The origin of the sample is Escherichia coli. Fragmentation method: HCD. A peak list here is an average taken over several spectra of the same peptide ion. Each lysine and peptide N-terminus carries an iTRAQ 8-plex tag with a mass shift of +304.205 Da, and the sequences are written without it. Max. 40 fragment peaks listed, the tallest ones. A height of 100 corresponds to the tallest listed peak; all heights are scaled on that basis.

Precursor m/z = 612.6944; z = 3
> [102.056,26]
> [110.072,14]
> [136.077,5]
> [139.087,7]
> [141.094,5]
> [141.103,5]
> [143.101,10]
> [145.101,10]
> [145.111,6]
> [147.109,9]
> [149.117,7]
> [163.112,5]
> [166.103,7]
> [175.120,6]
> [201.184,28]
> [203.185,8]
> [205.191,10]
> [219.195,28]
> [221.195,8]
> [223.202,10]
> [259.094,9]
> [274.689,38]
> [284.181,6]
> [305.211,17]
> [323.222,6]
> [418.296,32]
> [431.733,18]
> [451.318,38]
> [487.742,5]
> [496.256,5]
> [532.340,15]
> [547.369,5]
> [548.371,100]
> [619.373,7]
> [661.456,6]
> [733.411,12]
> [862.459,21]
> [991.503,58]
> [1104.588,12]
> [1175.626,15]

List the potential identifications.
INSNEELALPK
Confidence in the match: confident, 99%

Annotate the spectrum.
{"102.056": "imm E", "259.094": "EE internal", "274.689": "y2 2+", "305.211": "intact tag", "418.296": "b1", "451.318": "y1", "532.340": "b2", "548.371": "y2", "619.373": "b3", "661.456": "y3", "733.411": "b4", "862.459": "b5", "991.503": "b6", "1104.588": "b7", "1175.626": "b8"}

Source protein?
S-ribosylhomocysteine lyase (luxS, P45578), residues 153 to 163.

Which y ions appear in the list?
y1, y2 and y3.